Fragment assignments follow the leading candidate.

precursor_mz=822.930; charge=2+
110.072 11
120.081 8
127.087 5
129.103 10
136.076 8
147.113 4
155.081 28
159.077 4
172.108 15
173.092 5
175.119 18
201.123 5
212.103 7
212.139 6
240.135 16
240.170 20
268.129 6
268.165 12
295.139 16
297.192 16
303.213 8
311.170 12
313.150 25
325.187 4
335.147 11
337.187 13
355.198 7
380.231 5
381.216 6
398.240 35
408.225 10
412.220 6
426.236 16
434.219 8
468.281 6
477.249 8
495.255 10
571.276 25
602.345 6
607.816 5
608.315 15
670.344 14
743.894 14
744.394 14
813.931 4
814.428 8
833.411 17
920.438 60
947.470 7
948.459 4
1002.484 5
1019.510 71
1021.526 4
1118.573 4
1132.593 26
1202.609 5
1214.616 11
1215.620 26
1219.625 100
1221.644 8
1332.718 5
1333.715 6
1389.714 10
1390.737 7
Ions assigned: 175.119 y1, 335.147 y2, 434.219 y3, 571.276 y4, 670.344 y5, 833.411 y6, 920.438 y7, 1019.510 y8, 1132.593 y9, 1219.625 y10, 1332.718 y11, 1389.714 y12, 743.894 y13^2, 159.077 b2, 313.150 b4, 426.236 b5, 1002.484 y8-NH3, 1202.609 y10-NH3, 295.139 b4-H2O, 408.225 b5-H2O, 495.255 b6-H2O, 398.240 a5, 813.931 parent-H2O^2, 127.087 GP-CO internal, 155.081 GP internal, 201.123 IS internal, 212.103 GPG internal, 268.165 PGI internal, 325.187 GPGI internal, 355.198 PGIS internal, 468.281 PGISI internal, 110.072 imm H, 136.076 imm Y, 744.394 y13^2 M+1, 814.428 parent-H2O^2 M+1, 1333.715 y11 M+1
Sequence: TGPGISIVSYVHVC[Carbamidomethyl]R [very high]
Mods: carbamidomethylation on C14; Molecular formula: C72H117N21O21S; Calculated mass: 1643.8454 Da; Backbone bonds with an ion: 13 of 14; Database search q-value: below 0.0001; Precursor neutral mass: 1643.845 Da; Stretches of unproven order: T1-G2

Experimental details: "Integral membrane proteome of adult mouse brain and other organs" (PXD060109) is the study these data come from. The origin of the sample is Mus musculus. Experimental condition: genotype: wild type; material: spleen; extract: integral membrane fraction (carbonate-extracted); time: adult. The protease used was trypsin.